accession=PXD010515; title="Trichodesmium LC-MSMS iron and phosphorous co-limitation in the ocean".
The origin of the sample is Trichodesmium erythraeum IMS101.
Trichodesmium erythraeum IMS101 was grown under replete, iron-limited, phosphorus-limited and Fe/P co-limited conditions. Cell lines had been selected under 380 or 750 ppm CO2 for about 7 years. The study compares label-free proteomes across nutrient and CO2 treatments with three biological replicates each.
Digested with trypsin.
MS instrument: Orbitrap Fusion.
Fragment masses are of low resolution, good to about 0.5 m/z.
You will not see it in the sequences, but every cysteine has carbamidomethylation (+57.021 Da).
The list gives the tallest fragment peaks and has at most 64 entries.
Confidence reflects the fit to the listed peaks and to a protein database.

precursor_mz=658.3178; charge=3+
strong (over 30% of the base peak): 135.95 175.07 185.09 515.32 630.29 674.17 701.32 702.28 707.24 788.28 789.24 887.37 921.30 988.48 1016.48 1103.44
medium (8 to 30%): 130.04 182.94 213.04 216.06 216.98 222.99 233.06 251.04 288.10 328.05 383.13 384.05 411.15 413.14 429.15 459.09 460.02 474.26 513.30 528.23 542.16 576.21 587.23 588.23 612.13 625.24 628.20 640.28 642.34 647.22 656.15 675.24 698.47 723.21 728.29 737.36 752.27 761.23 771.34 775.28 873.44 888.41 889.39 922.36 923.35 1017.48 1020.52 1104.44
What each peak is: y1 (175.07), y2 (288.10), y3 (474.26), y4 (587.23), y5 (674.17), y6 (788.28), y7 (887.37), y8 (1016.48), b2 (251.04), b5 (628.20), y6-NH3 (771.34), b2-H2O (233.06), a2 (222.99), imm Y (135.95), y5 M+1 (675.24), y6 M+1 (789.24), y7 M+1 (888.41), y8 M+1 (1017.48)
Leading candidate: YSEFTNSQEVNSIWLR
Chance of being right: 0.99
Mods: none; Formula: C88H129N23O29; Precursor error: -0.5 ppm; Explained intensity: 36%; Cleavages seen: 10 of 15; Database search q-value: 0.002; Measured neutral mass: 1971.932 Da; Stretches of unproven order: Y1-S2, E3-T5, N6-Q8